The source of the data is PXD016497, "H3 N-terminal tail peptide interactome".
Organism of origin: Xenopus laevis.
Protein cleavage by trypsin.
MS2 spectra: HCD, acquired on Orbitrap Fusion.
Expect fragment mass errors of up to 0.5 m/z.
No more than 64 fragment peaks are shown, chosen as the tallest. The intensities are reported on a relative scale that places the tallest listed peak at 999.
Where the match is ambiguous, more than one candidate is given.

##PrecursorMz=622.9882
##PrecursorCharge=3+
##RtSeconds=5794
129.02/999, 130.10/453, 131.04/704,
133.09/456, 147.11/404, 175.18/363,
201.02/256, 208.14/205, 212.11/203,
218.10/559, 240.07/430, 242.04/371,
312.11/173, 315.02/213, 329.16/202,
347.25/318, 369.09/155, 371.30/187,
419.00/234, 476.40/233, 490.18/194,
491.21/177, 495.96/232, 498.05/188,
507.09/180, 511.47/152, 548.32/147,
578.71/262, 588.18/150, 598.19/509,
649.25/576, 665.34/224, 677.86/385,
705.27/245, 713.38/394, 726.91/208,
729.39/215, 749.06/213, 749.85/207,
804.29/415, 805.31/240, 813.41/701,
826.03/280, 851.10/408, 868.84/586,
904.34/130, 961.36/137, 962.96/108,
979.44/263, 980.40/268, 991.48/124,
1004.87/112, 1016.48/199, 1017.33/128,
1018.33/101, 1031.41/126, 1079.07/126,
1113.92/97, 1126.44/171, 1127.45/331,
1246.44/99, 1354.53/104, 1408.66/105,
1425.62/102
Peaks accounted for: 147.11 -> y1 +K, 218.10 -> y2 +A, 347.25 -> y3 +E, 312.11 -> y5++ +FE, 851.10 -> y7 +EV, 979.44 -> y8 +K, 490.18 -> y8++, 1126.44 -> y9 +F, 1354.53 -> y11 +DL, 677.86 -> y11++, 1425.62 -> y12 +A, 713.38 -> y12++, 749.06 -> y13++ +A, 813.41 -> y14++ +E, 242.04 -> b2 +LQ, 1016.48 -> b9, 129.02 -> y1-H2O, 201.02 -> y2-NH3, 329.16 -> y3-H2O, 705.27 -> y6-NH3, 1408.66 -> y12-NH3, 371.30 -> b3 or b7++, 476.40 -> y4 or y12+++, 1017.33 -> b9 M+1
Best match: LQEAADLFKEVFEEAK
Match confidence: very strong
Formula: C85H131N19O28
Calculated mass: 1865.9411 Da
Matched intensity: 42%
Bonds covered: 11 of 15
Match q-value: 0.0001
Protein match: Nuclear pore complex protein Nup153 (ranbp2.L, A0A8J1MB46)
Organism: Xenopus laevis
Measured neutral mass: 1865.943 Da
Residues the ladder does not order: L1-Q2, D6-L7, E10-V11, F12-E13